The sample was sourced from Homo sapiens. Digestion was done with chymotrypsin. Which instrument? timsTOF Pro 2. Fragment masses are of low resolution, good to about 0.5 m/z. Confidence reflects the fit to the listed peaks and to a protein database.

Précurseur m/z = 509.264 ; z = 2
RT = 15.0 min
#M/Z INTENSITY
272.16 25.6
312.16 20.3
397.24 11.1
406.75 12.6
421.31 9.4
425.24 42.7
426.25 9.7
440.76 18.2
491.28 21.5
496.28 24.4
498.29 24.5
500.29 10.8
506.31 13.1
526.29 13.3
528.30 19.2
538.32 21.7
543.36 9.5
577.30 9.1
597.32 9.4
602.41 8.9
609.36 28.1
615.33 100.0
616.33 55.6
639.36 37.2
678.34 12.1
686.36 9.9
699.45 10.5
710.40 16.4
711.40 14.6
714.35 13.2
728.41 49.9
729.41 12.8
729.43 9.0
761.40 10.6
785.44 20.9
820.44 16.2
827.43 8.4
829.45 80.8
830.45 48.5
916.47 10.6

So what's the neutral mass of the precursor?
A neutral mass of 1016.513 Da follows from (m/z − 1.00728) × 2.

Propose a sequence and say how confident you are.
TSTISSHLAT (prob. 99%)

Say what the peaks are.
b(3)-H2O = 272.16, p-H2O^2 = 500.29, y(5) = 528.30, b(6) = 577.30, y(6)-H2O = 597.32, y(6) = 615.33, a(7) = 686.36, y(7)-H2O = 710.40, b(7) = 714.35, y(7) = 728.41, y(7) isotope = 729.41, b(8) = 827.43, y(8) = 829.45, y(8) isotope = 830.45, y(9) = 916.47